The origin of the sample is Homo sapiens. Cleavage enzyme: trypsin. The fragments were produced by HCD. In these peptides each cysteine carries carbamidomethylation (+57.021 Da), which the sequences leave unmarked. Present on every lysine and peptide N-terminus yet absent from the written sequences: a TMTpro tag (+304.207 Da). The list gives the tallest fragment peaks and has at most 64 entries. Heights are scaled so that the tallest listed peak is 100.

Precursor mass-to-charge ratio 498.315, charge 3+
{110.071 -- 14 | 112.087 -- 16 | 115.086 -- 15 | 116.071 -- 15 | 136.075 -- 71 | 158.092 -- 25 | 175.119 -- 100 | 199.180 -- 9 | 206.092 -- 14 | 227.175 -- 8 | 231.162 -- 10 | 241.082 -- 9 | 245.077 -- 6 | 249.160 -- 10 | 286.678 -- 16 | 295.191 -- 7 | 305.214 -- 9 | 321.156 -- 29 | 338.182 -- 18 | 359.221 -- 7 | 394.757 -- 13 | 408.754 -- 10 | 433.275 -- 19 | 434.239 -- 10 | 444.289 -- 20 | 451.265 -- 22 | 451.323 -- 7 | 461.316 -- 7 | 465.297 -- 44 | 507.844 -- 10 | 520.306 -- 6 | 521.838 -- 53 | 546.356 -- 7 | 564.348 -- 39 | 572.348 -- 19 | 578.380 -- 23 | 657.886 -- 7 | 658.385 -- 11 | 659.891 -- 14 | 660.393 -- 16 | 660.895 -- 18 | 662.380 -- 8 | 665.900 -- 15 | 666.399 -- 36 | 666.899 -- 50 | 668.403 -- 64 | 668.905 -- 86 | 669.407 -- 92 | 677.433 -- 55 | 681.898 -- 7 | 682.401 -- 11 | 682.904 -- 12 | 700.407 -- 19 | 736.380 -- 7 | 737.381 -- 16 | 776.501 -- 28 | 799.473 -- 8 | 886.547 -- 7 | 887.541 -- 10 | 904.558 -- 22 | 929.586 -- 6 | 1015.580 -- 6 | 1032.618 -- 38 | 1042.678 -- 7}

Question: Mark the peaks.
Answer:
112.087  imm. R-NH3
136.075  imm. Y
158.092  y1-NH3
175.119  y1
199.180  LL-CO internal
227.175  LL internal
231.162  b1(2+)
286.678  b2-NH3(2+)
295.191  b2(2+)
305.214  tag ion
321.156  y2-NH3
338.182  y2
359.221  b3(2+)
408.754  b4(2+)
434.239  y3-NH3
451.265  y3
461.316  b1
465.297  b5(2+)
521.838  b6(2+)
564.348  y4
572.348  b2-NH3
578.380  b7(2+)
677.433  y5
700.407  b3-NH3
776.501  y6
799.473  b4-NH3
887.541  y7-NH3
904.558  y7
929.586  b5
1032.618  y8
1042.678  b6

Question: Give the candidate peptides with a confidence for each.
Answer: RQQVLLLYR (confident, 99%)

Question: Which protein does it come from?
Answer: LYR motif-containing protein 2 (LYRM2, Q9NU23), residues 19 to 27.

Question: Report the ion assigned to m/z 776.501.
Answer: m/z 776.501 = y6; the last 6 residues (VLLLYR), charge 1+.